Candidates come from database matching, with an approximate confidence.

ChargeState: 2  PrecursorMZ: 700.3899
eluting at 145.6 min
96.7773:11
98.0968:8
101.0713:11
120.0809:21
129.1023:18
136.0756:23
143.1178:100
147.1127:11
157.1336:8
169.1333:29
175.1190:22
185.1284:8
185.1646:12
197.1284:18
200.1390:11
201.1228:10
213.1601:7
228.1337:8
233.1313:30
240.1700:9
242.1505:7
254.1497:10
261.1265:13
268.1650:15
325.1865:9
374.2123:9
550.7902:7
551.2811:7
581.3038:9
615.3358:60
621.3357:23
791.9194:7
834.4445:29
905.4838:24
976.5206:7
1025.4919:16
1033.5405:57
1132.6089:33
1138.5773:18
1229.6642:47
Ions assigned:
101.0713 immonium Q
120.0809 immonium F
143.1178 a1
169.1333 internal-PV-CO
175.1190 y1
197.1284 internal-PV
200.1390 internal-QV-CO
228.1337 internal-QV
240.1700 a2
254.1497 internal-PVG
268.1650 b2
325.1865 internal-PVGA
615.3358 y12^2+
834.4445 y7
905.4838 y8
976.5206 y9
1033.5405 y10
1132.6089 y11
1229.6642 y12
Possible peptides:
#1 [Carbamidomethyl]-IPVGAAGFEQVVR (more likely than not, 80%)
Precursor neutral mass: 1398.765 Da

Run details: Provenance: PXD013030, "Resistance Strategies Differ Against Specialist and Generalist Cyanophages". Sample conditions: organism: Synechococcus; treatment: cyanophage infection. The digestion used trypsin. The fragmentation method was HCD, and the measurements were made on Q Exactive.